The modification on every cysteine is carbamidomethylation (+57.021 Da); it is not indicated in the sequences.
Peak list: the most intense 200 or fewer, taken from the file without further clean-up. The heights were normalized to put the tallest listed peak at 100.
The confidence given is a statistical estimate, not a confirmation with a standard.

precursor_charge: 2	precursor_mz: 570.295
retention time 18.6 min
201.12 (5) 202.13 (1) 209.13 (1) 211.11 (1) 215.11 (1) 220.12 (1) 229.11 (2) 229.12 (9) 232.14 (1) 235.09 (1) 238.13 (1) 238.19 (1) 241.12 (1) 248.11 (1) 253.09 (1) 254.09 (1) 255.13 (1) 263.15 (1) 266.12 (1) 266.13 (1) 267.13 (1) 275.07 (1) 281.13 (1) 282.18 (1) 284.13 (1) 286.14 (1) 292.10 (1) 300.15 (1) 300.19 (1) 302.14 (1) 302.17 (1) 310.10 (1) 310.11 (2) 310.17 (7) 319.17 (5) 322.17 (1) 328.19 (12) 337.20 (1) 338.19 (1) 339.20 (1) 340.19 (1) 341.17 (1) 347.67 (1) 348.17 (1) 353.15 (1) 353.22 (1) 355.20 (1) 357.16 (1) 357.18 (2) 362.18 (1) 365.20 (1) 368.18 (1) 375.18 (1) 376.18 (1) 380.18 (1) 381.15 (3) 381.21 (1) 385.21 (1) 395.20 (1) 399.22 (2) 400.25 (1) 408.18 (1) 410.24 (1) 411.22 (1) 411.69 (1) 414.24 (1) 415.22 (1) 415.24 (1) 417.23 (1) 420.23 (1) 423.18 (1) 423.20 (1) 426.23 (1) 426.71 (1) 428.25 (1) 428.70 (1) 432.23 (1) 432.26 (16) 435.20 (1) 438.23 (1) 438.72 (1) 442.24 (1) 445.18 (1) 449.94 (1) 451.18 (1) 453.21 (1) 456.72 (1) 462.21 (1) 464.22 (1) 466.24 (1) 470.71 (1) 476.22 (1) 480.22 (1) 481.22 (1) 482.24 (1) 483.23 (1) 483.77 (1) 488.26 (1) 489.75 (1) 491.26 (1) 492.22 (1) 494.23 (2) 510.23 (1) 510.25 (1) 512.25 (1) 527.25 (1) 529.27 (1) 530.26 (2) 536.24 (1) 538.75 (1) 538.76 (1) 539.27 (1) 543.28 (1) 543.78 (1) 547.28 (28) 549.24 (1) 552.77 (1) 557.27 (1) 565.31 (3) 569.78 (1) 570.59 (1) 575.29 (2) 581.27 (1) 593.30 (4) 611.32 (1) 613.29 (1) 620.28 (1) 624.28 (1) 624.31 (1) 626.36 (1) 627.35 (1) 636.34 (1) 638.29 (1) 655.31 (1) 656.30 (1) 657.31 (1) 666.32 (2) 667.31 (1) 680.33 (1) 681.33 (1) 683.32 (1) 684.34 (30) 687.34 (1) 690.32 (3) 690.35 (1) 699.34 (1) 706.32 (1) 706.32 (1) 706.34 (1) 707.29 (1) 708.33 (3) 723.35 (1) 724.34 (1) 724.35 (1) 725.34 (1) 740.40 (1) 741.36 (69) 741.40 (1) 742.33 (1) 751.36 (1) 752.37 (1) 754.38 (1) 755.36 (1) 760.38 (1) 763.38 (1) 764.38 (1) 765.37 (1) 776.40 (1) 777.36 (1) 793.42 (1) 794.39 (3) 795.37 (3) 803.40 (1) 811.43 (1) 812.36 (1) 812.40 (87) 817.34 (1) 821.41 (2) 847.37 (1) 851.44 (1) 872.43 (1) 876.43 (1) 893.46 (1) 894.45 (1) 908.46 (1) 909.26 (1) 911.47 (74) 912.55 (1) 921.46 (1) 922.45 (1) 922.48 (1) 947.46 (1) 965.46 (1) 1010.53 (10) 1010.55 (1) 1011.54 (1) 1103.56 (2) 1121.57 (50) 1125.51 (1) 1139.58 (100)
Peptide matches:
* EVVAGHDLSGR | 99%
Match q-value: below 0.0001 | Protein: Probable oxidoreductase (CCNA_00403, A0A0H3C6R5) | Taxon: Caulobacter vibrioides
Fragment assignments:
319.17	y3 +SGR
432.26	y4 +L
547.28	y5 +D
684.34	y6 +H
741.36	y7 +G
812.40	y8 +A
911.47	y9 +V
1010.53	y10 +V
229.12	b2 +EV
328.19	b3 +V
399.22	b4 +A
593.30	b6 +GH
708.33	b7 +D
821.41	b8 +L
965.46	b10 +SG
215.11	y2-NH3
302.14	y3-NH3
414.24	y4-H2O
529.27	y5-H2O
530.26	y5-NH3
723.35	y7-H2O
724.34	y7-NH3
362.18	y7-H2O++
794.39	y8-H2O
795.37	y8-NH3
893.46	y9-H2O
894.45	y9-NH3
211.11	b2-H2O
310.17	b3-H2O
381.21	b4-H2O
438.23	b5-H2O
575.29	b6-H2O
690.32	b7-H2O
803.40	b8-H2O
947.46	b10-H2O
201.12	a2
300.19	a3
565.31	a6
793.42	a8
1139.58	parent
253.09	int HD
310.11	int GHD
381.15	int AGHD
423.20	int GHDL
453.21	int HDLS
725.34	y7-NH3 M+1
1011.54	y10 M+1

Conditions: organism=Caulobacter vibrioides NA1000. Sample details: strain: NA1000; material: whole cells. Proteins were cut into peptides with trypsin. The instrument in this experiment was timsTOF Pro.